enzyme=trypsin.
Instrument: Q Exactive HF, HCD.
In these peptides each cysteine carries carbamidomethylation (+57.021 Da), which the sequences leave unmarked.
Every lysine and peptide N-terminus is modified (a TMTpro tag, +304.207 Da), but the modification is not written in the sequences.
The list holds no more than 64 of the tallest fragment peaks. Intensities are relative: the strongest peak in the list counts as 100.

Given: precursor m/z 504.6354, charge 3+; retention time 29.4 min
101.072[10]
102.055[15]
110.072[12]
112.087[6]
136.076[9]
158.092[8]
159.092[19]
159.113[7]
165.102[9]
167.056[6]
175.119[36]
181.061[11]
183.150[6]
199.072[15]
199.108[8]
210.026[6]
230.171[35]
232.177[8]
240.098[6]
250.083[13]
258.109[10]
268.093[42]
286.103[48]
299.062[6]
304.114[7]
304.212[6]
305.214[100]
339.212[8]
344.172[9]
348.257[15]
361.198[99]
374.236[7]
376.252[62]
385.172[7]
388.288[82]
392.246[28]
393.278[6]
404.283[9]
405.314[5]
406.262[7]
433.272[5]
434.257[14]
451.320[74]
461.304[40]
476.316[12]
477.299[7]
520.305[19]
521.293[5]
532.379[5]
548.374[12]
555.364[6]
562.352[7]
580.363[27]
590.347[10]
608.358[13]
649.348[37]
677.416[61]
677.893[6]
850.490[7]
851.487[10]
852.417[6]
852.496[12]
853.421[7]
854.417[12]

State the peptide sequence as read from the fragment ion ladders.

Neutral precursor mass: 1510.884 Da, from m/z 504.6354 at charge 3+.

y ladder, starting at 19.018 for water plus a proton, read from the C-terminus:
y1 451.320: +432.302 = K(+304.21)
y2 580.363: +129.043 = E
y3 677.416: +97.053 = P
From the last y ion to the whole peptide (MH+): 834.48 = a gap of unknown composition

From a start of one proton (1.007), the b ions read from the N-terminal end:
b1 406.262: +405.255 = T with the terminal +304.21
b3 608.358: +202.096 = a gap, perhaps A + M, or T + T

The complement of y 677.416 lies 227.12 from b 608.358: a gap, perhaps A + R, or L/I + N, or Q + V

Together the steps give T[202.096 Da][227.12 Da]PEK, with each open stretch written as its mass.

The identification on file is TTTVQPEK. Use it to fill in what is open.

The gap of 202.096 is TT, calculated 202.095.
The gap of 227.12 is VQ, calculated 227.127.
Whole peptide: calculated 1510.885 Da, measured 1510.884.

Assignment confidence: 0.95
Fragment ions: imm. Q 101.072, imm. E 102.055, cleaved tag 305.214, y3(2+) 339.212, b1 406.262, y1 451.320, y2-H2O 562.352, y2 580.363, b3-H2O 590.347, b3 608.358, y3 677.416